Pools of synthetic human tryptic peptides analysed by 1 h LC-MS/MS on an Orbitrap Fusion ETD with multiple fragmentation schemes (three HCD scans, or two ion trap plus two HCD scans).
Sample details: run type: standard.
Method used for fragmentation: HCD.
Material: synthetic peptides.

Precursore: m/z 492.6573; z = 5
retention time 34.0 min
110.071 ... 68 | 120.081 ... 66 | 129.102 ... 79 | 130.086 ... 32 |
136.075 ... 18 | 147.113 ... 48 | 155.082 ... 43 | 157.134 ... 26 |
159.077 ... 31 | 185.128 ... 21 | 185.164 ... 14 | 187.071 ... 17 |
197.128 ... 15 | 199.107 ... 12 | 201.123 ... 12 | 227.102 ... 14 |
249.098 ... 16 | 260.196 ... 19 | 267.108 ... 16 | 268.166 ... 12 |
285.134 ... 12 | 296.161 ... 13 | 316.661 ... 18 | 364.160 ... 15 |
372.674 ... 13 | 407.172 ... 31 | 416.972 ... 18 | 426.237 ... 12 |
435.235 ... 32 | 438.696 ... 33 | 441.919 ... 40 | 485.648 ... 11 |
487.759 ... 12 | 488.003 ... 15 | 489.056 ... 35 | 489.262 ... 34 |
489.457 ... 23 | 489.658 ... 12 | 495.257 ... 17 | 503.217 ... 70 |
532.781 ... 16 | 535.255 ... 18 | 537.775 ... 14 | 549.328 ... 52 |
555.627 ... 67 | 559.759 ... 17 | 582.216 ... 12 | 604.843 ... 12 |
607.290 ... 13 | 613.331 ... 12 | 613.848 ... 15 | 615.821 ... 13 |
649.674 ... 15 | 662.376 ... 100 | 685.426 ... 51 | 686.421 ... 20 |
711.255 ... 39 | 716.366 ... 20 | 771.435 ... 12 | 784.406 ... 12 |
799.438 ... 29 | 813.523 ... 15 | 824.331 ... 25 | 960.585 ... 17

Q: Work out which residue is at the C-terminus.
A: K, lysine.

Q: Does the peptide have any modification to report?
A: None to report.

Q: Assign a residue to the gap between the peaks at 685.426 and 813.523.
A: They sit 128.097 apart, and that matches lysine (K) (residue mass 128.095).

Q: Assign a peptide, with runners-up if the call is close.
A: QALAEHEDELPEHFKPSQLIK 99%

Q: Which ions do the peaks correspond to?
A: 110.071 Imm-H; 120.081 Imm-F; 129.102 y(1)-H2O; 130.086 y(1)-NH3; 147.113 y(1); 157.134 internal-AL-CO; 185.128 internal-AL; 199.107 internal-PE-CO; 227.102 internal-PE; 249.098 internal-EH-H2O; 260.196 y(2); 267.108 internal-EH; 285.134 internal-HF; 296.161 b(3)-NH3; 316.661 b(6)-H2O++; 364.160 internal-PEH; 426.237 internal-PSQL; 438.696 b(8)-H2O++; 441.919 y(11)+++; 489.056 p-H2O^5; 495.257 b(5)-H2O; 503.217 b(9)-H2O++; 549.328 y(9)++; 559.759 b(10)-H2O++; 604.843 y(10)-H2O++; 613.848 y(10)++; 649.674 y(16)+++; 662.376 y(11)++; 685.426 y(6); 716.366 y(18)+++; 813.523 y(7); 960.585 y(8)

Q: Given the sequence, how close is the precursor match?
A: By calculation the m/z is 492.6571, which means an error of +0.4 ppm.

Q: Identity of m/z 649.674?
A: At m/z 649.674: y(16)+++, corresponding to the last 16 residues (HEDELPEHFKPSQLIK), charge 3+.